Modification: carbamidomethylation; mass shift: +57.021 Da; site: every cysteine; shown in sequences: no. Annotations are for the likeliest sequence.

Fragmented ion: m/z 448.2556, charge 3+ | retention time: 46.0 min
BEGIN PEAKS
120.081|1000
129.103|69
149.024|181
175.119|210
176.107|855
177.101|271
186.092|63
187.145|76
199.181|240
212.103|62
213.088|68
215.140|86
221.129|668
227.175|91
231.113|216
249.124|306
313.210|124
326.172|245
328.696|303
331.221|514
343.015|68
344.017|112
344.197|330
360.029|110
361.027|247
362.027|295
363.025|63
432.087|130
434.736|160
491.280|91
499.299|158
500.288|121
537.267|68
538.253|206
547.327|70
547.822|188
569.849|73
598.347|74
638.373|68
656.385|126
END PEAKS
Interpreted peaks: y1 175.119, y2 331.221, y5 656.385, y5++ 328.696, y7++ 434.736, y8++ 491.280, y9++ 547.822, y10++ 598.347, b2 249.124, y2-H2O 313.210, y5-H2O 638.373, b2-H2O 231.113, b3-H2O 344.197, a2 221.129, internal-TI-CO 187.145, internal-II-CO 199.181, internal-PN[Deamidated] 213.088, internal-TI 215.140, internal-II 227.175, internal-IPN[Deamidated] 326.172, internal-PN[Deamidated]PLD 538.253, immonium F 120.081
Possible sequences:
1. FTIIPN[Deamidated]PLDRR | 0.99
Mods: deamidation on N6; Chemical formula: C61H99N17O17; Monoisotopic mass: 1341.7405 Da; Matched intensity: 64%; Bonds covered: 7 of 10; Source protein: Sarcoplasmic reticulum histidine-rich calcium-binding protein (HRC, P23327); Measured neutral mass: 1341.745 Da

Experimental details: Sampled organism(s): Homo sapiens. The enzyme used for digestion was trypsin. The spectra were recorded with HCD fragmentation.